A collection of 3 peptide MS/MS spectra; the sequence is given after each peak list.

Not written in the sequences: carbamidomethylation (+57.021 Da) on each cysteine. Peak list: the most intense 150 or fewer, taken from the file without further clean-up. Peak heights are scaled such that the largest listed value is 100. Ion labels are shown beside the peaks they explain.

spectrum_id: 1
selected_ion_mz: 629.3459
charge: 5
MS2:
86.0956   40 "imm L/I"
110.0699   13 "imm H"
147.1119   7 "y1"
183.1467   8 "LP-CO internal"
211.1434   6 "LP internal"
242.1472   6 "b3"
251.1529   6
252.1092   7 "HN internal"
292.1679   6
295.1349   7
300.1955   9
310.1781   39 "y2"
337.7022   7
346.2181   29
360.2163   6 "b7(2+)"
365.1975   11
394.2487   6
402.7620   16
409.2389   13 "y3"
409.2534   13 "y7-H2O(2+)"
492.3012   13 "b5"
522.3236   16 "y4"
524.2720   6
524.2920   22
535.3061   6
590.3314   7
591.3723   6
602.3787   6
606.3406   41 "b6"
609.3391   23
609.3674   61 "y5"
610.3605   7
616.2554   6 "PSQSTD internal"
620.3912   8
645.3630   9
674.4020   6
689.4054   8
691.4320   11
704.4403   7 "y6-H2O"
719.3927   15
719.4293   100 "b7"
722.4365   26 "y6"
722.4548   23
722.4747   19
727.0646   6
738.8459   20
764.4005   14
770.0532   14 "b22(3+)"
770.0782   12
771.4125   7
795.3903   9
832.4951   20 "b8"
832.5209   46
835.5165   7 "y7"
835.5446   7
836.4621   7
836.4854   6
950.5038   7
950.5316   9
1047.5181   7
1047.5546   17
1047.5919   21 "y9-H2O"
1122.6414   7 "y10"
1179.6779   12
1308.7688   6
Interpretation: AGLLHNILPSQSTDLHHSVGTELLSLVYK (fairly high)

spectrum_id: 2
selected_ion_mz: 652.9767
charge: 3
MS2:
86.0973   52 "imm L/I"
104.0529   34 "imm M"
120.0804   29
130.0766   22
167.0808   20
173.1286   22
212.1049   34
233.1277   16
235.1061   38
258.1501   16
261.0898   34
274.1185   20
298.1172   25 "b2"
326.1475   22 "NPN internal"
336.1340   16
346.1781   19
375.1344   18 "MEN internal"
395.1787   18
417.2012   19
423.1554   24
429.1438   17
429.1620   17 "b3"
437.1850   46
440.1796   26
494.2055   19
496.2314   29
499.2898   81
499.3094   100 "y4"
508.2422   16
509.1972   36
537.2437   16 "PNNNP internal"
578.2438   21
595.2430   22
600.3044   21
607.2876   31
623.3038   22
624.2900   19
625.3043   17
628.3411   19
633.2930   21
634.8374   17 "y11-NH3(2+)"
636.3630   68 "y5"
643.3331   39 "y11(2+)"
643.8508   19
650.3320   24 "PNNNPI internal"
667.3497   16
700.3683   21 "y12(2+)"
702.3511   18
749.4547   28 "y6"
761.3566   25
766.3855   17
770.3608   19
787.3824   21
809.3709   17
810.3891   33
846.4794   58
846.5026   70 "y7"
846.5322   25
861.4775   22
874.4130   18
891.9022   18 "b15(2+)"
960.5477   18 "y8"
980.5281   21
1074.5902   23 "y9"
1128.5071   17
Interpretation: [Gln->pyro-Glu]-QWMENPNNNPIHPNLR (high)

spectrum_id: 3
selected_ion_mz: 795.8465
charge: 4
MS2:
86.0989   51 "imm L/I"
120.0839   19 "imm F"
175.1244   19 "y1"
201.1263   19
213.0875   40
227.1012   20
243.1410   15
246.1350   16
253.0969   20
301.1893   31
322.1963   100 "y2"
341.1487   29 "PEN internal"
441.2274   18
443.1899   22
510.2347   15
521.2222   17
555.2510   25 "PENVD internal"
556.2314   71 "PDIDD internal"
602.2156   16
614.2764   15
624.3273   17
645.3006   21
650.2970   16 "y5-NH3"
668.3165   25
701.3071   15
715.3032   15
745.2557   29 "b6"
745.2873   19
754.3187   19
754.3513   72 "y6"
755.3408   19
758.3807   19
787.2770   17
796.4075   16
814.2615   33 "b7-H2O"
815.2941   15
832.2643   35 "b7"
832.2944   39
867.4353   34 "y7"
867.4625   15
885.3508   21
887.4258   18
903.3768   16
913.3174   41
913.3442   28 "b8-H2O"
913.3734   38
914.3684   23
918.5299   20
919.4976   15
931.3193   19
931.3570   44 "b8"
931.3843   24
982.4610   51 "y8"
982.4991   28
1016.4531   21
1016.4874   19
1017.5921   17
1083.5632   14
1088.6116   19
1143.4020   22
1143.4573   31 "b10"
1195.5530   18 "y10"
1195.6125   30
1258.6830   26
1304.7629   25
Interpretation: DDFDHDSVPDIDDICPENVDISETDFR (fairly high)

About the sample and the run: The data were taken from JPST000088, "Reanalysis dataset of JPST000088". Sample origin: Homo sapiens. Human dermal fibroblast proteome digested, analysed without prefractionation on a two-meter-long monolithic silica C18 capillary column coupled to a TripleTOF 5600; searched with ProteinPilot, X!Tandem and Comet at 1% FDR. The peptides come from proteins digested with trypsin. Acquired on TripleTOF 5600.